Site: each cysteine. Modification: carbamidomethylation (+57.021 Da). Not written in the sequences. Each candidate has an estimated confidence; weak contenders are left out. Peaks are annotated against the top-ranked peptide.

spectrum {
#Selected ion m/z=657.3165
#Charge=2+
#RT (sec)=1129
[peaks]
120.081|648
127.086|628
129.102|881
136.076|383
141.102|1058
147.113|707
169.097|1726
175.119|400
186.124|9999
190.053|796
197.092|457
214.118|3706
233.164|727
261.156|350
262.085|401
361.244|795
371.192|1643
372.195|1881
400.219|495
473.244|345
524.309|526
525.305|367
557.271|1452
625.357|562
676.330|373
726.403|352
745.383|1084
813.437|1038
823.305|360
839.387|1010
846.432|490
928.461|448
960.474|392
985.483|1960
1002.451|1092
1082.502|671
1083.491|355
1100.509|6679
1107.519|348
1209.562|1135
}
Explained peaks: 129.102 [y1-H2O], 136.076 [imm Y], 147.113 [y1], 186.124 [a2], 197.092 [b2-NH3], 214.118 [b2], 361.244 [y3], 524.309 [y4], 625.357 [y5], 726.403 [y6], 813.437 [y7], 928.461 [y8], 985.483 [y9], 1082.502 [y10-H2O], 1083.491 [y10-NH3], 1100.509 [y10]
Best hit: NVDGDSTTYTIK
ID confidence: 99%
PTMs: none
Cleavages seen: 9 of 11
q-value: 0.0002
Precursor neutral mass: 1312.618 Da

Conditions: The proteins had been digested by trypsin. Fragment ions were generated by HCD.